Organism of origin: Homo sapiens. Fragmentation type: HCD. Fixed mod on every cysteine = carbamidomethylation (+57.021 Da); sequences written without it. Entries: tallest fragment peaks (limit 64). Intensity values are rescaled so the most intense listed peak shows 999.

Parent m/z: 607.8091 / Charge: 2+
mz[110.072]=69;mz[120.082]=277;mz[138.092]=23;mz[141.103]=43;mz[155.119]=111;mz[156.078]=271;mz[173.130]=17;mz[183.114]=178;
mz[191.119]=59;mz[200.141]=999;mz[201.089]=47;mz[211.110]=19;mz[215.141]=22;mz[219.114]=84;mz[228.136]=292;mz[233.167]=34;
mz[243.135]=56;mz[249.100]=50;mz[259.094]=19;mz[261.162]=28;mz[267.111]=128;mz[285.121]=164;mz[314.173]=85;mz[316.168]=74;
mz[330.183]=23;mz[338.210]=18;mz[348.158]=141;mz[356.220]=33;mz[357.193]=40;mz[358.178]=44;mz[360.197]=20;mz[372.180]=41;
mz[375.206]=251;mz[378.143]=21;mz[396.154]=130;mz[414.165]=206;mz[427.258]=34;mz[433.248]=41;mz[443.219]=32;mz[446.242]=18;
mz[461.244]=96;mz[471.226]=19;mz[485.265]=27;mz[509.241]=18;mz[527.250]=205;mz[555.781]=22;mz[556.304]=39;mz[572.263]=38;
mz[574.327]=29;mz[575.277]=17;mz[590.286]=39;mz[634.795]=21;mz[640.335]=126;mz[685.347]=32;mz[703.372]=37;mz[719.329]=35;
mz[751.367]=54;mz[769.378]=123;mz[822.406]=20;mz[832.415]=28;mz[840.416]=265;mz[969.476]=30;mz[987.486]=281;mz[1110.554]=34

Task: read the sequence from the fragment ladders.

The neutral mass is 1213.604 Da for the 2+ precursor at m/z 607.8091.

y series, read from the C-terminus, beginning at water plus a proton (19.018):
y1 156.078: +137.060 = H
y2 285.121: +129.043 = E
y3 414.165: +129.044 = E
y4 527.250: +113.085 = L/I
y5 640.335: +113.085 = L/I
y6 769.378: +129.043 = E
y7 840.416: +71.038 = A
y8 987.486: +147.070 = F
Delta (MH+ - last y): 227.12 = tentatively A + R, or L/I + N, or Q + V, order unknown

b-ion ladder, read starting at the N-terminus, from a single proton (1.007):
b2 228.136: +227.129 = tentatively A + R, or L/I + N, or Q + V, order unknown
b3 375.206: +147.070 = F
b4 446.242: +71.036 = A

Combined: <gap 227.129>FAELLEEH. These steps give only the mass of each gap. L = Leu or Ile.

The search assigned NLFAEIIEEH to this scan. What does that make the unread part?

The gap of 227.129 is NL, calculated 227.127.
Total: 1213.598 Da calculated, 1213.604 Da from the precursor.

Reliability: high, 99%
Annotated peaks: 110.072 imm H; 120.082 imm F; 156.078 y1; 191.119 internal FA-CO; 200.141 a2; 201.089 internal AE; 211.110 b2-NH3; 215.141 internal EI-CO; 219.114 internal FA; 228.136 b2; 233.167 internal LF-CO; 243.135 internal EI; 259.094 internal EE; 261.162 internal LF; 267.111 y2-H2O; 285.121 y2; 314.173 internal AEI; 338.210 internal EII-H2O; 348.158 internal FAE; 356.220 internal EII; 357.193 b3-H2O; 358.178 b3-NH3; 372.180 internal IEE; 375.206 b3; 396.154 y3-H2O; 414.165 y3; 427.258 internal AEII; 446.242 b4; 461.244 internal LFAE; 485.265 internal EIIE; 509.241 y4-H2O; 527.250 y4; 640.335 y5; 751.367 y6-H2O; 769.378 y6; 822.406 y7-H2O; 840.416 y7; 969.476 y8-H2O; 987.486 y8